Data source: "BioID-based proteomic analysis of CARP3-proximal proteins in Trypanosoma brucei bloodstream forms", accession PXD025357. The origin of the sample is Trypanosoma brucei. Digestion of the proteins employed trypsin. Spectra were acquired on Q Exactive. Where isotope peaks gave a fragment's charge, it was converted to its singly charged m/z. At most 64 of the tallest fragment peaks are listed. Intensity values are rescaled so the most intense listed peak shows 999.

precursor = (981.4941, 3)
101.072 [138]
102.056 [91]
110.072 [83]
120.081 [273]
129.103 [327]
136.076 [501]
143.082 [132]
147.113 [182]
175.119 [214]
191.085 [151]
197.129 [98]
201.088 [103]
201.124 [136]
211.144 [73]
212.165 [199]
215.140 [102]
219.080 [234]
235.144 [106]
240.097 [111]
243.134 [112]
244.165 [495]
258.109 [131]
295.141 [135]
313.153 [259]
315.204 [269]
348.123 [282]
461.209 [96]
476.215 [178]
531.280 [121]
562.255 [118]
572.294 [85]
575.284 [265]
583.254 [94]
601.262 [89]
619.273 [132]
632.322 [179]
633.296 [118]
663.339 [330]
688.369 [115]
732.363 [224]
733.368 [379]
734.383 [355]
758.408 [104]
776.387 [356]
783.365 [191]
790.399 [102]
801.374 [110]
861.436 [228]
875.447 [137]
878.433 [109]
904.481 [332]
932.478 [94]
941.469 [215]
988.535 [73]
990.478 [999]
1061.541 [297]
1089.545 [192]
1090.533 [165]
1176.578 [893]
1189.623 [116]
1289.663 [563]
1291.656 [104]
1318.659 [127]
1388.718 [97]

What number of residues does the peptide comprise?
Peptide length = 27 residues.

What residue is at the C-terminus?
Lysine (K)

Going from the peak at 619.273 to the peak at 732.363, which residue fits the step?
With a residue mass of 113.084, leucine or isoleucine (L/I) matches the gap of 113.090.

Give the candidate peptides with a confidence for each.
- SMELTGLSIFPSQYVLSVEQTTTDAPK, probability 99%

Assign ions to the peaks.
147.113 -> y1, 244.165 -> y2, 315.204 -> y3, 531.280 -> y5, 632.322 -> y6, 733.368 -> y7, 861.436 -> y8, 990.478 -> y9, 1089.545 -> y10, 1289.663 -> y12, 1388.718 -> y13, 776.387 -> y14++, 219.080 -> b2, 348.123 -> b3, 461.209 -> b4, 562.255 -> b5, 619.273 -> b6, 732.363 -> b7, 932.478 -> b9, 129.103 -> y1-H2O, 875.447 -> y16-NH3++, 601.262 -> b6-H2O, 801.374 -> b8-H2O, 1061.541 -> b10-H2O, 191.085 -> a2, 904.481 -> a9, 197.129 -> int. LT-H2O, 201.124 -> int. LS, 215.140 -> int. LT, 240.097 -> int. EQ-H2O, 243.134 -> int. EL, 258.109 -> int. EQ, 295.141 -> int. PSQ-H2O, 313.153 -> int. PSQ, 476.215 -> int. PSQY, 575.284 -> int. PSQYV, 688.369 -> int. PSQYVL, 101.072 -> Imm-Q, 102.056 -> Imm-E, 120.081 -> Imm-F, 136.076 -> Imm-Y

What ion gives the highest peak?
The annotation at m/z 990.478 is y9, which stands for the last 9 residues (EQTTTDAPK), charge 1+.